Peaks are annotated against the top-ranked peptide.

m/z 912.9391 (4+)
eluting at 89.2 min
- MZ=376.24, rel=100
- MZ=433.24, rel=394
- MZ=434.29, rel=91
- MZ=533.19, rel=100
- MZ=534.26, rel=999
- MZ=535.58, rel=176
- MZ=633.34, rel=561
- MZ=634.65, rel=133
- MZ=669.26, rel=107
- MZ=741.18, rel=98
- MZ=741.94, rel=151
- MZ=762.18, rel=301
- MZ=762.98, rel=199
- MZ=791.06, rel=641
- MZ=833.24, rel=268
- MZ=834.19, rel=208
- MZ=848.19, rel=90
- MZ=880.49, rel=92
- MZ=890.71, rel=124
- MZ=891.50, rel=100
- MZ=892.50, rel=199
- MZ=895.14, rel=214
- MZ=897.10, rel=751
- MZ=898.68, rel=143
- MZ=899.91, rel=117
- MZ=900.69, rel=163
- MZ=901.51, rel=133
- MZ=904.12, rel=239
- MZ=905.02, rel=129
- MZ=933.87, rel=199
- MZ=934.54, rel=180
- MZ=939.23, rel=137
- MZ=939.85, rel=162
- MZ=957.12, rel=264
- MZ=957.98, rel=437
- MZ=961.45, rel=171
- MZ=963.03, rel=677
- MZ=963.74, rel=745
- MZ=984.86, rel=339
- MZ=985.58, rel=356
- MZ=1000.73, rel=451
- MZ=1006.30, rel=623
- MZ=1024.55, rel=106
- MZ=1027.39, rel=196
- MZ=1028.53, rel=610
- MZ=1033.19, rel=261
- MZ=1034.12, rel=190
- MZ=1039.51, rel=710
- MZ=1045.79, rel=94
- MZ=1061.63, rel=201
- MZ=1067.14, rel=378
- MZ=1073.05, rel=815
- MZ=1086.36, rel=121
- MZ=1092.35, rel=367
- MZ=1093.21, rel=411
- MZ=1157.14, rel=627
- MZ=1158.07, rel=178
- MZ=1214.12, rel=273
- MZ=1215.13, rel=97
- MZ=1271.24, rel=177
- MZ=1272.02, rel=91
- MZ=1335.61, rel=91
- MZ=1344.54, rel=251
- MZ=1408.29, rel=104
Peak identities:
376.24  y1
433.24  y2
434.29  y2 M+1
534.26  y3
633.34  y4
791.06  b12^2+
933.87  y15^2+
961.45  y7
984.86  b16^2+
1028.53  b17^2+
1092.35  b18^2+
1157.14  b19^2+
1214.12  b20^2+
1271.24  b21^2+
1335.61  b22-18^2+
1344.54  b22^2+
Possible sequences:
- [+229.1629]-C[+57.0215]TAGEILSHPWVSDDASQENNM[+15.9949]QAEVTGK[+229.1629] | 99%
Mods: a TMT 6/10/11-plex tag on the N-terminus, carbamidomethylation on C1, oxidation on M22 and a TMT 6/10/11-plex tag on K29 | Explained intensity: 33% | From protein: Serine/threonine-protein kinase DCLK2 (Dclk2, Q6PGN3) | Neutral mass: 3647.727 Da | Residues whose order the peaks leave open: C1-V12, S13-D14, D15-A16, Q23-E25

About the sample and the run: The study's record names Homo sapiens and Mus musculus. The sample: material: hippocampus; tmt channels: Ubqln2 knockout and wild type littermates mixed; method: TMT10-plex SPS-MS3, Orbitrap Fusion; fraction: 2. The proteins were cleaved with trypsin. Fragmentation by CID. Low-resolution MS/MS; allow 0.5 m/z on fragment masses.